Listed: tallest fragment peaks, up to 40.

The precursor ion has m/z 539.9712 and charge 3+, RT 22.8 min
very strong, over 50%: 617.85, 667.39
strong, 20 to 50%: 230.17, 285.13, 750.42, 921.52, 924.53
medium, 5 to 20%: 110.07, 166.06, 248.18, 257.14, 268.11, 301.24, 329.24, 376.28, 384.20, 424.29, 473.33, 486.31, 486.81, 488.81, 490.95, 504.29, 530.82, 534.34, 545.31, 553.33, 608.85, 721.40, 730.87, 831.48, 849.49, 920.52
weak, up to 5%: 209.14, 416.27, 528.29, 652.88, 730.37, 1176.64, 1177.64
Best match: FHVEEEGK(+229.16)GK(+229.16) (confidence 99%)
PTMs: a TMT 6/10/11-plex tag on K8 and a TMT 6/10/11-plex tag on K10; Chemical formula: C67[13C]8H118N16[15N]2O21; Mass error: -0.6 ppm; Bond coverage: 7 of 9; Protein: Phosphoglycerate kinase (PGK1, A0ABI7VS88); Protein positions: 124-133; Organism: Felis catus; Measured neutral mass: 1616.892 Da
Peak annotations:
110.07 imm(H)
230.17 cleaved tag
257.14 a2
285.13 b2
376.28 y1
384.20 b3
416.27 y2-NH3
424.29 y4++
488.81 y5++
490.95 y9+++
553.33 y6++
608.85 y7-H2O++
617.85 y7++
667.39 y8++

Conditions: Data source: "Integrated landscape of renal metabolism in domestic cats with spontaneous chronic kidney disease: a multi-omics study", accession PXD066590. The sample is from Felis catus. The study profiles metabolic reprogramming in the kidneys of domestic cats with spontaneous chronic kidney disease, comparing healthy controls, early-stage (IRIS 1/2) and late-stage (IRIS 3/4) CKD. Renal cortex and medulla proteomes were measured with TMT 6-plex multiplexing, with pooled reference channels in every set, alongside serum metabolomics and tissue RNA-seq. Experimental condition: material: kidney cortex. The sample was digested using trypsin. Data were collected on Orbitrap Fusion Lumos.